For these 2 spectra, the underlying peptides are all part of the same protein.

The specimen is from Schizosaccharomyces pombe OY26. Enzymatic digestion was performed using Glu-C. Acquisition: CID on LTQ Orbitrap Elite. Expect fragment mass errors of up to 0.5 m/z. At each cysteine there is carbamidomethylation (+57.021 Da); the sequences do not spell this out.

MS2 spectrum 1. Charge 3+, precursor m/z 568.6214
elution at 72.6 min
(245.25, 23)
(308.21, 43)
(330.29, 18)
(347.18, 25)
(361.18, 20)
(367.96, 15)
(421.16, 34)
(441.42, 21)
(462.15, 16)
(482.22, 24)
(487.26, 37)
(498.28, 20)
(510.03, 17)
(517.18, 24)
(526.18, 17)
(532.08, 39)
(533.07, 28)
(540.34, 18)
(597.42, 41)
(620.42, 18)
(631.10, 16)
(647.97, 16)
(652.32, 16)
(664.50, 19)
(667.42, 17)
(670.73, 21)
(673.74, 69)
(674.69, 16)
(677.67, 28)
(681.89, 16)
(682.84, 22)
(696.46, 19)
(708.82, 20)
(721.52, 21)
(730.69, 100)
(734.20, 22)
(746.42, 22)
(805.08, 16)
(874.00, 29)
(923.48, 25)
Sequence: PDKQLAAVFHTHGGPE
Chance of being right: 99%
Assignments:
245.25  y2
597.42  y6
367.96  y7++
682.84  y13++
746.42  y14++
498.28  y14+++
673.74  b12++
730.69  b14++
664.50  b12-H2O++
721.52  b14-H2O++
696.46  a7
441.42  y8++ or a4

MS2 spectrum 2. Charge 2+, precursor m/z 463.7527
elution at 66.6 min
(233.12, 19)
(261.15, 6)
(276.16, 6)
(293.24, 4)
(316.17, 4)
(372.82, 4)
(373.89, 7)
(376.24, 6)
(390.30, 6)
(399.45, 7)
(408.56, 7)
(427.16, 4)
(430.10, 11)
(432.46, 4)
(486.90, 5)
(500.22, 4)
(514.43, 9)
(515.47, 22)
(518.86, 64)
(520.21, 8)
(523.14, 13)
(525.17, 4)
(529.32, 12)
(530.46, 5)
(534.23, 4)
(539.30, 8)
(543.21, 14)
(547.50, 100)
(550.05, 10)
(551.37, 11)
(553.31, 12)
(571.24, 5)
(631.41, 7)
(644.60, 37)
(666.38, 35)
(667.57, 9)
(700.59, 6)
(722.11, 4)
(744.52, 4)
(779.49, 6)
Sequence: FLDFKKE
Chance of being right: 99%
Assignments:
276.16  y2
551.37  y4
666.38  y5
261.15  b2
376.24  b3
534.23  y4-NH3
233.12  a2
667.57  y5 isotope

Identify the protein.
Alcohol dehydrogenase (adh1, P00332).

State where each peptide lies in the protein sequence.
PDKQLAAVFHTHGGPE (4-19), FLDFKKE (221-227).

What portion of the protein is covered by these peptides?
Of 350 residues, they cover 23 (7%).